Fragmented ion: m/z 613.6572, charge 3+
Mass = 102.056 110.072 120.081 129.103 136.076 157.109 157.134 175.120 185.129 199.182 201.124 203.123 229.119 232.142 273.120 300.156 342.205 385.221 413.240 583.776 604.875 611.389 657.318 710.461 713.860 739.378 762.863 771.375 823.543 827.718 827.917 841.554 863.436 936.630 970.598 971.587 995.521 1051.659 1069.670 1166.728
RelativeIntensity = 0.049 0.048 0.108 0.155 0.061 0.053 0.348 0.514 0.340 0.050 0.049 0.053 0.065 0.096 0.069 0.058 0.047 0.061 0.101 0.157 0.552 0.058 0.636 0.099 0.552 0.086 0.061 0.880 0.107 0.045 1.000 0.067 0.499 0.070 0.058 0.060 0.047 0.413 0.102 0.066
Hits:
- LALDIFTQGREYAEGR	0.99
PTMs: none
Elemental formula: C81H127N23O26
Monoisotopic mass: 1837.9323 Da
Precursor error: +9.5 ppm
Matched intensity: 69%
Cleavages seen: 7 of 15
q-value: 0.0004
Source protein: Phosphoribosylaminoimidazole-succinocarboxamide synthase (purC, Q72DY4)
Protein's organism: Nitratidesulfovibrio vulgaris
Neutral mass: 1837.950 Da
Residues the ladder does not order: F6-E14
Peak annotations: y14(2+) (827.917), y13(2+) (771.375), y11(2+) (657.318), y12(2+) (713.860), y1 (175.120), y15(2+) (863.436), a2 (157.134), b2 (185.129), immonium F (120.081), b4 (413.240), y2 (232.142), int LD (229.119), y13-NH3(2+) (762.863), immonium Y (136.076), int ALD (300.156), y1-H2O (157.109), immonium E (102.056), int LD-CO (201.124), int LDI (342.205)
Probably co-isolated: RVELLVLIDR/2 at m/z 613.39, with b3 (385.221), b5 (611.389), b6 (710.461), b7 (823.543), y7 (841.554), b8 (936.630), y8 (970.598), b9 (1051.659), y9 (1069.670)

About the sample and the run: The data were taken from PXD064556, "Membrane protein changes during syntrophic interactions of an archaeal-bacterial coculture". The study covers Nitratidesulfovibrio vulgaris str. Hildenborough and Methanococcus maripaludis S2. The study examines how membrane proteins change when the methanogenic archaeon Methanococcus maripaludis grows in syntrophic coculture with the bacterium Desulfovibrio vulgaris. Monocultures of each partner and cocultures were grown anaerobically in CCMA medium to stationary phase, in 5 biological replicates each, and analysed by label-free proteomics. The sample: material: whole cells; medium: CCMA medium, anaerobic, 37 °C; time: stationary phase. Digestion: trypsin. The spectra come from Orbitrap Exploris 480, and fragmentation was by HCD.